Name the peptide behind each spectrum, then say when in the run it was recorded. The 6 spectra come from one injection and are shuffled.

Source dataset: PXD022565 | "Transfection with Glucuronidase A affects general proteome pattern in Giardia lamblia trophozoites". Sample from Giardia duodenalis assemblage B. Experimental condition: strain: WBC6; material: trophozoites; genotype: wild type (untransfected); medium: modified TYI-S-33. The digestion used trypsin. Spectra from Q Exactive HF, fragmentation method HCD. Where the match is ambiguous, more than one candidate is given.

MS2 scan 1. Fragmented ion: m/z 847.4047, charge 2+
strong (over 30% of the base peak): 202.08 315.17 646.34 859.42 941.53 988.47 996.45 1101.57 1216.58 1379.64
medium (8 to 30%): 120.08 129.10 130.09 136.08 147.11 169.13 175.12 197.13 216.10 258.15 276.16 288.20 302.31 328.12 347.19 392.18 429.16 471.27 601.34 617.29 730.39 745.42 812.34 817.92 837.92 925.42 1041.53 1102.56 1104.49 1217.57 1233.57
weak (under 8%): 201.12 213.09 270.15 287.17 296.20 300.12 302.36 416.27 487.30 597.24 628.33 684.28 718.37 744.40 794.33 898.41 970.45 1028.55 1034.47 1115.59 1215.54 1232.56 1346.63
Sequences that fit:
#1 SNIYDLEEENAQLR [99%]
Matched peaks: y_1 at 175.12 | y_2 at 288.20 | y_3 at 416.27 | y_4 at 487.30 | y_5 at 601.34 | y_6 at 730.39 | y_7 at 859.42 | y_8 at 988.47 | y_9 at 1101.57 | y_10 at 1216.58 | y_11 at 1379.64 | b_2 at 202.08 | b_3 at 315.17 | y_8-H2O at 970.45 | a_3 at 287.17 | internal IYD at 392.18 | immonium Y at 136.08
Elution time: 35.6 minutes

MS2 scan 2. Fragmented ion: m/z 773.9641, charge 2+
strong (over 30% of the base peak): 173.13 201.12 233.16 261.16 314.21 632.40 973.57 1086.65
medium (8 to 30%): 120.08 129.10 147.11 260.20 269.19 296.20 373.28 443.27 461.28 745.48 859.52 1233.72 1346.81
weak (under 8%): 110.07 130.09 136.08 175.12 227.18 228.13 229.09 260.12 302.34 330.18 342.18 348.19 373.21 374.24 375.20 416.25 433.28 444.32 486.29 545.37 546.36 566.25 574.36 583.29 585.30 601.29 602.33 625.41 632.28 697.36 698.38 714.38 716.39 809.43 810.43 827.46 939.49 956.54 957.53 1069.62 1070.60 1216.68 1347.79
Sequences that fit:
#1 SILFLNNISTALLK [99%]
Matched peaks: y_1 at 147.11 | y_2 at 260.20 | y_3 at 373.28 | y_4 at 444.32 | y_5 at 545.37 | y_6 at 632.40 | y_7 at 745.48 | y_8 at 859.52 | y_9 at 973.57 | y_10 at 1086.65 | y_11 at 1233.72 | y_12 at 1346.81 | b_2 at 201.12 | b_3 at 314.21 | b_4 at 461.28 | b_5 at 574.36 | y_1-H2O at 129.10 | y_1-NH3 at 130.09 | y_9-NH3 at 956.54 | y_10-NH3 at 1069.62 | b_3-H2O at 296.20 | b_4-H2O at 443.27 | a_2 at 173.13 | a_4 at 433.28 | a_5 at 546.36 | internal IL at 227.18 | internal LN at 228.13 | internal NN at 229.09 | internal LF-CO at 233.16 | internal STA at 260.12 | internal LF at 261.16 | internal LNN at 342.18 | internal ISTA at 373.21 | internal ILF at 374.24 | internal FLN at 375.20 | immonium F at 120.08
Elution time: 59.6 minutes

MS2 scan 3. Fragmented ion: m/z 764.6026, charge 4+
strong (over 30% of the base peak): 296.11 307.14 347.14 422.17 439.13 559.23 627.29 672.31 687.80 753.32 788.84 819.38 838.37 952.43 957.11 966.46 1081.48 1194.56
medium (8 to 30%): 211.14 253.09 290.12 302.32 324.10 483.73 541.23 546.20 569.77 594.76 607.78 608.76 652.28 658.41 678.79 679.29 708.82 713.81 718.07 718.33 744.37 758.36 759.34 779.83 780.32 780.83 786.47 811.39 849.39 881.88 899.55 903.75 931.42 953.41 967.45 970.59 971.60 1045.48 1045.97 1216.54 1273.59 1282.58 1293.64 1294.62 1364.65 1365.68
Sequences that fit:
#1 SVC[+57.0215]YDEAGNRLHSAMAVLDFFLHDC[+57.0215]K [99%]
Matched peaks: y_2 at 307.14 | y_3 at 422.17 | y_4 at 559.23 | y_5 at 672.31 | y_6 at 819.38 | y_7 at 966.46 | y_7^2 at 483.73 | y_8 at 1081.48 | y_8^2 at 541.23 | y_9 at 1194.56 | y_10 at 1293.64 | y_11 at 1364.65 | y_19^3 at 744.37 | y_22^2 at 1273.59 | y_22^3 at 849.39 | y_23^3 at 903.75 | y_24^3 at 957.11 | y_24^4 at 718.07 | b_3 at 347.14 | b_14^2 at 780.83 | b_16^2 at 881.88 | b_17^2 at 931.42 | b_19^2 at 1045.48 | y_2-NH3 at 290.12 | internal HD at 253.09 | internal C[+57.0215]Y-CO at 296.11 | internal C[+57.0215]Y at 324.10 | internal C[+57.0215]YD at 439.13 | y_24^4 13C at 718.33
Elution time: 60.7 minutes

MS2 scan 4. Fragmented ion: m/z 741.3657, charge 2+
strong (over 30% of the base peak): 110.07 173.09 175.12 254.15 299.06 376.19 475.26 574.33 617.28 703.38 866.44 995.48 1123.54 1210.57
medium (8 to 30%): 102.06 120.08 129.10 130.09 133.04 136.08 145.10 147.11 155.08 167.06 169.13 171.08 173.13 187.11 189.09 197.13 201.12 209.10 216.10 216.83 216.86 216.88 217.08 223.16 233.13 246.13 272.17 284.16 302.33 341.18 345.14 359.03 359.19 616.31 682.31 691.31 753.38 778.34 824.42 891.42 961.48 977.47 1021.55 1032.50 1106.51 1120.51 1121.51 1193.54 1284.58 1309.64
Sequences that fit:
#1 ATVSQEYEVVSNR [99%]
Matched peaks: y_1 at 175.12 | y_3 at 376.19 | y_4 at 475.26 | y_5 at 574.33 | y_6 at 703.38 | y_7 at 866.44 | y_8 at 995.48 | y_9 at 1123.54 | y_10 at 1210.57 | y_11 at 1309.64 | b_2 at 173.09 | b_4 at 359.19 | y_8-H2O at 977.47 | y_9-NH3 at 1106.51 | y_10-NH3 at 1193.54 | b_2-H2O at 155.08 | b_3-H2O at 254.15 | b_4-H2O at 341.18 | a_2 at 145.10 | internal TV-CO at 173.13 | internal VS at 187.11 | internal TV at 201.12 | internal SQ at 216.10 | internal SQE at 345.14 | immonium E at 102.06 | immonium Y at 136.08
Elution time: 26.2 minutes

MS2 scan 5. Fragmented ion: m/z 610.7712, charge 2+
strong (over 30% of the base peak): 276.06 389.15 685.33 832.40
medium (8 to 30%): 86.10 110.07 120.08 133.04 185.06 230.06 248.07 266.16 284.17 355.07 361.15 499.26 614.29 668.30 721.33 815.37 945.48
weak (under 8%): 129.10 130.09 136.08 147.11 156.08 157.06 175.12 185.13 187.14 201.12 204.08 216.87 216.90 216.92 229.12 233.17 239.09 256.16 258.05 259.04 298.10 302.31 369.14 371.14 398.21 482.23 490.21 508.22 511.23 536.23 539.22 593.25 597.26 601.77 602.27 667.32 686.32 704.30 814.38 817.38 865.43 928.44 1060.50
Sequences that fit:
#1 C[+57.0215]DLFADTNHK [99%]
Matched peaks: y_1 at 147.11 | y_2 at 284.17 | y_3 at 398.21 | y_4 at 499.26 | y_5 at 614.29 | y_6 at 685.33 | y_7 at 832.40 | y_8 at 945.48 | y_9 at 1060.50 | b_2 at 276.06 | b_3 at 389.15 | y_1-H2O at 129.10 | y_1-NH3 at 130.09 | y_2-H2O at 266.16 | y_4-NH3 at 482.23 | y_5-NH3 at 597.26 | y_6-H2O at 667.32 | y_6-NH3 at 668.30 | y_7-H2O at 814.38 | y_7-NH3 at 815.37 | b_2-H2O at 258.05 | b_3-H2O at 371.14 | a_1 at 133.04 | a_2 at 248.07 | a_3 at 361.15 | precursor-H2O^2 at 601.77 | internal DL-CO at 201.12 | internal DL at 229.12 | immonium L/I at 86.10 | immonium H at 110.07 | immonium F at 120.08 | precursor-H2O^2 13C at 602.27
Elution time: 21.6 minutes

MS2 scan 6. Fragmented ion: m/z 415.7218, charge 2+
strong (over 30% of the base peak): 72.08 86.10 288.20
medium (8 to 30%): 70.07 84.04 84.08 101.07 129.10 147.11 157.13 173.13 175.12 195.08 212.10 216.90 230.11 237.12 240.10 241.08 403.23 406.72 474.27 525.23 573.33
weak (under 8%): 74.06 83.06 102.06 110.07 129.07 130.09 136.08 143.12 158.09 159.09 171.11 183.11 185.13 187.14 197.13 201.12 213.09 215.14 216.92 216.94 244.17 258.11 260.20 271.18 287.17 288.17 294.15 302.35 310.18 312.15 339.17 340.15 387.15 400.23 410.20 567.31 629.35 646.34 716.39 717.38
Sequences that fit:
#1 QEVADLR [99%]
Matched peaks: y_1 at 175.12 | y_2 at 288.20 | y_3 at 403.23 | y_4 at 474.27 | y_5 at 573.33 | y_5^2 at 287.17 | b_2 at 258.11 | y_1-NH3 at 158.09 | y_2-NH3 at 271.18 | b_2-H2O at 240.10 | b_2-NH3 at 241.08 | b_3-H2O at 339.17 | b_3-NH3 at 340.15 | b_4-H2O at 410.20 | b_5-H2O at 525.23 | a_1 at 101.07 | a_2 at 230.11 | precursor-H2O^2 at 406.72 | internal VA-CO at 143.12 | internal VA at 171.11 | immonium V at 72.08 | immonium E-H2O at 84.04 | immonium L/I at 86.10 | immonium E at 102.06
Elution time: 17.1 minutes